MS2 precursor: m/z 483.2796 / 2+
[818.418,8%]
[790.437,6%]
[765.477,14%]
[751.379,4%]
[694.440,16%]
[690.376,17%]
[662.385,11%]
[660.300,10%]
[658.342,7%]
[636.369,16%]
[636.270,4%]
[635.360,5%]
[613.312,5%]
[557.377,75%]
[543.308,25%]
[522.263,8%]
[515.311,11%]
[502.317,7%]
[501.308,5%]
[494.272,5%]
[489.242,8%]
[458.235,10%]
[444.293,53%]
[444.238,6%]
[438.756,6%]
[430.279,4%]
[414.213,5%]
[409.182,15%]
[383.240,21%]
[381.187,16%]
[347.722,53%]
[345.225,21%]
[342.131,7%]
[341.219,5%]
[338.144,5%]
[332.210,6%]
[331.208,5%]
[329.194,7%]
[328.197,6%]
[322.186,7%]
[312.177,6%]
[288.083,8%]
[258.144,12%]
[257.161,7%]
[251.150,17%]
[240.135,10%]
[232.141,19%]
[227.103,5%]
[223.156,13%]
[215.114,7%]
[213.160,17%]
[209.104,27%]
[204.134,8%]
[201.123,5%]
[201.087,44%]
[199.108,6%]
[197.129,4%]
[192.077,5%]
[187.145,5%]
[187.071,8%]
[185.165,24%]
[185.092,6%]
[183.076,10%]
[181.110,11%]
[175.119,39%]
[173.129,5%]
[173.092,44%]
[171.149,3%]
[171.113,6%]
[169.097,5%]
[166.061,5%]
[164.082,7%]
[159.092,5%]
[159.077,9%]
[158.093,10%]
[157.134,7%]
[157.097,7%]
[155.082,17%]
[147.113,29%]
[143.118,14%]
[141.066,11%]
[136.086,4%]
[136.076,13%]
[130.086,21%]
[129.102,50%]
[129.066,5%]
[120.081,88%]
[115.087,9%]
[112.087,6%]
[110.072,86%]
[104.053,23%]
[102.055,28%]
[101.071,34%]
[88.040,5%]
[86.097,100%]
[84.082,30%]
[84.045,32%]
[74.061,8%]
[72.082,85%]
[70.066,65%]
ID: AEAHLVLGR [high]
Mods: none; Molecular formula: C42H72N14O12; Calculated monoisotopic mass: 964.5454 Da; Error: -0.8 ppm; Matched intensity: 56%; Cleavages seen: 7 of 8; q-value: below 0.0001; Protein match: Adventurous gliding motility protein (MXAN_2915, Q1D897); Taxon: Myxococcus xanthus; Measured neutral mass: 964.545 Da; Stretches of unproven order: A1-E2
Interpreted peaks: 175.119: y1 | 232.141: y2 | 345.225: y3 | 444.293: y4 | 557.377: y5 | 694.440: y6 | 347.722: y6++ | 765.477: y7 | 383.240: y7++ | 201.087: b2 | 409.182: b4 | 522.263: b5 | 158.093: y1-NH3 | 215.114: y2-NH3 | 328.197: y3-NH3 | 438.756: y8-H2O++ | 183.076: b2-H2O | 173.092: a2 | 381.187: a4 | 494.272: a5 | 143.118: int LG-CO | 171.113: int LG | 181.110: int AH-CO | 185.165: int LV-CO | 209.104: int AH | 213.160: int LV | 223.156: int HL-CO | 251.150: int HL | 322.186: int AHL | 338.144: int EAH | 72.082: immonium V | 84.045: immonium E-H2O | 86.097: immonium L/I | 102.055: immonium E | 110.072: immonium H | 112.087: immonium R-NH3

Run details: The sample comes from Myxococcus xanthus DK 1622. Recorded for this sample: strain: DK1622 derivative. Enzyme used for proteolysis: trypsin. Data acquired on Q Exactive.